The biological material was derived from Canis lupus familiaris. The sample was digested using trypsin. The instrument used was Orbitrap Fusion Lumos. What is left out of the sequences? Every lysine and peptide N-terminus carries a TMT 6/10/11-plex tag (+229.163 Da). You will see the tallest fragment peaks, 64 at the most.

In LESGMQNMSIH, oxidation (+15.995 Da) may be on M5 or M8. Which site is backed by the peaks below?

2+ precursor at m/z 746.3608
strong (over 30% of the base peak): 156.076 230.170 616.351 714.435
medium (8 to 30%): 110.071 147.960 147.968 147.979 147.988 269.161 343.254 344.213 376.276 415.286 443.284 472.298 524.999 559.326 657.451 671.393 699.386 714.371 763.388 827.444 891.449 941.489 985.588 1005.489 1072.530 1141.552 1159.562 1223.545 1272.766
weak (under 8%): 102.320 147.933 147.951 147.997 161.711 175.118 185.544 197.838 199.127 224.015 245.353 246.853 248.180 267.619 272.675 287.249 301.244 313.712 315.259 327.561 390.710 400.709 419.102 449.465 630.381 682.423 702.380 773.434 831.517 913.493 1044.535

M5 fits b(5)+ at 763.388, b(6)+ at 891.449 and b(7)+ at 1005.489; the alternative, M8, fails to. The site turns out to be M5: LESGM[+15.9949]QNMSIH.

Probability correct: 0.99
Assignments:
immonium H	110.071
y(1)+	156.076
whole tag	230.170
y(2)+	269.161
a(1)+	315.259
b(1)+	343.254
b(2)+	472.298
b(3)+	559.326
b(4)+	616.351
b(5)-CH4SO+	699.386
b(5)+	763.388
b(6)-CH4SO+	827.444
b(6)+	891.449
b(7)-CH4SO+	941.489
b(7)+	1005.489
b(8)-CH4SO+	1072.530
b(9)-CH4SO+	1159.562